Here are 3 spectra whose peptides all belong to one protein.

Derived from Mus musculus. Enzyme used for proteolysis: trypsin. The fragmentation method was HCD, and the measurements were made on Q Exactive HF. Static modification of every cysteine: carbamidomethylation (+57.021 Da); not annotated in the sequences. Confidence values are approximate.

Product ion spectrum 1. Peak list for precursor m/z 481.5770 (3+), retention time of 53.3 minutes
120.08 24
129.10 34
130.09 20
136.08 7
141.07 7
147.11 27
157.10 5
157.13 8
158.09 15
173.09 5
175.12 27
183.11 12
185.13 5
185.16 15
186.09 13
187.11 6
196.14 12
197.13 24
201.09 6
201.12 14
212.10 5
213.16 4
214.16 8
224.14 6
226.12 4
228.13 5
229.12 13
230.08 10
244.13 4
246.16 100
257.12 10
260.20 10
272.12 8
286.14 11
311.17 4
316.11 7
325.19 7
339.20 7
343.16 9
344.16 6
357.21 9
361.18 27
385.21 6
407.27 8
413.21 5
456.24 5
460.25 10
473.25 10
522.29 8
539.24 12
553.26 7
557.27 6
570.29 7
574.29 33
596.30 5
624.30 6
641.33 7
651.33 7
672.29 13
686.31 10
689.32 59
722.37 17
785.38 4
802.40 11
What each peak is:
mz,ion
175.12,y1+ +R
246.16,y2+ +A
361.18,y3+ +D
460.25,y4+ +V
574.29,y5+ +N
689.32,y6+ +D
802.40,y7+ +L
229.12,b2+ +LD
286.14,b3+ +G
385.21,b4+ +V
456.24,b5+ +A
570.29,b6+ +N
641.33,b7+ +A
158.09,y1-NH3+
344.16,y3-NH3+
557.27,y5-NH3+
672.29,y6-NH3+
785.38,y7-NH3+
553.26,b6-NH3+
624.30,b7-NH3+
201.12,a2+
357.21,a4+
129.10,int GV-CO
157.10,int GV
157.13,int AL-CO
185.13,int AL
186.09,int AN
228.13,int GVA
230.08,int DN
257.12,int ANA
272.12,int DGV
343.16,int LDN
Candidate sequences:
  LDGVANALDNVDAR (99%)

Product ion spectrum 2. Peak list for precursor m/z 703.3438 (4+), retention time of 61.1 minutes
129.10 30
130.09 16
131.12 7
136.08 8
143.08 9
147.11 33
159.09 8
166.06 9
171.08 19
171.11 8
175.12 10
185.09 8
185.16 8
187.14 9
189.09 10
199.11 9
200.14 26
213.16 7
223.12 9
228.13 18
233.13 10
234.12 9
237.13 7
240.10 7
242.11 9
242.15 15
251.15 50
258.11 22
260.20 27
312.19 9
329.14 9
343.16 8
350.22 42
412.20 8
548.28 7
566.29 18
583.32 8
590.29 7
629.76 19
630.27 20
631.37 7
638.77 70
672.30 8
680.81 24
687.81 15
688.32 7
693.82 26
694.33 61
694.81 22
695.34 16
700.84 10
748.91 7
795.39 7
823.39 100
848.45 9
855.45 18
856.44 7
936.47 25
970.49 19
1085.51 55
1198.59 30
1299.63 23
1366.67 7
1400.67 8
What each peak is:
mz,ion
147.11,y1+ +K
260.20,y2+ +L
631.37,y5+ +LEE
855.45,y7+ +SH
970.49,y8+ +D
1085.51,y9+ +D
1198.59,y10+ +I
1299.63,y11+ +T
1400.67,y12+ +T
700.84,y12++
251.15,b2+ +IH
350.22,b3+ +V
566.29,b5+ +SE
823.39,b7+ +QE
412.20,b7++
936.47,b8+ +L
129.10,y1-H2O+
130.09,y1-NH3+
548.28,b5-H2O+
795.39,a7+
171.08,int ST-H2O
189.09,int ST
237.13,int HV
240.10,int EQ-H2O
242.15,int LQ
258.11,int EQ
Candidate sequences:
  IHVSEQELQSTSATTIDDSHLEELK (99%)

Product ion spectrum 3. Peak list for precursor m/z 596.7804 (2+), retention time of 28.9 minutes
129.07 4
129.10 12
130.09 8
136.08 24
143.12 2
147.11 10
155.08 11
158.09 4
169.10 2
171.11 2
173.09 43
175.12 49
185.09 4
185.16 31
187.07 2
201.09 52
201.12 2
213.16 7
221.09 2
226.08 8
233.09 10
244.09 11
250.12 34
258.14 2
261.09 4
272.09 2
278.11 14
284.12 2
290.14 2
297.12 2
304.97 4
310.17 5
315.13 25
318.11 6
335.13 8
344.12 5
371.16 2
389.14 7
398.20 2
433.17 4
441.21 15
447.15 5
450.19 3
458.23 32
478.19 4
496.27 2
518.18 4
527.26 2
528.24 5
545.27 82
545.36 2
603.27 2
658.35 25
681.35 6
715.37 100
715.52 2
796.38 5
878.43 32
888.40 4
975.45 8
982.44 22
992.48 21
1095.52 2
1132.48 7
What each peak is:
mz,ion
175.12,y1+ +R
290.14,y2+ +D
458.23,y4+ +PA
545.27,y5+ +S
658.35,y6+ +I
715.37,y7+ +G
878.43,y8+ +Y
992.48,y9+ +N
201.09,b2+ +AE
315.13,b3+ +N
478.19,b4+ +Y
158.09,y1-NH3+
441.21,y4-NH3+
527.26,y5-H2O+
528.24,y5-NH3+
975.45,y9-NH3+
297.12,b3-H2O+
518.18,b5-NH3+
173.09,a2+
143.12,int GI-CO
169.10,int PA
171.11,int GI
185.09,int SP
187.07,int AD
201.12,int IS
221.09,int YG
226.08,int EN-H2O
244.09,int EN
250.12,int NY-CO
258.14,int GIS
278.11,int NY
284.12,int PAD
335.13,int NYG
371.16,int SPAD
136.08,immonium Y
Candidate sequences:
  AENYGISPADR (99%)

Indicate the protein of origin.
Ubiquitin-like modifier-activating enzyme 1 Y (Uba1y, P31254).

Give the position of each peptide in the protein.
LDGVANALDNVDAR (567-580), IHVSEQELQSTSATTIDDSHLEELK (806-830), AENYGISPADR (870-880).

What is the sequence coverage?
Covered: 50 of 1058 residues = 5%.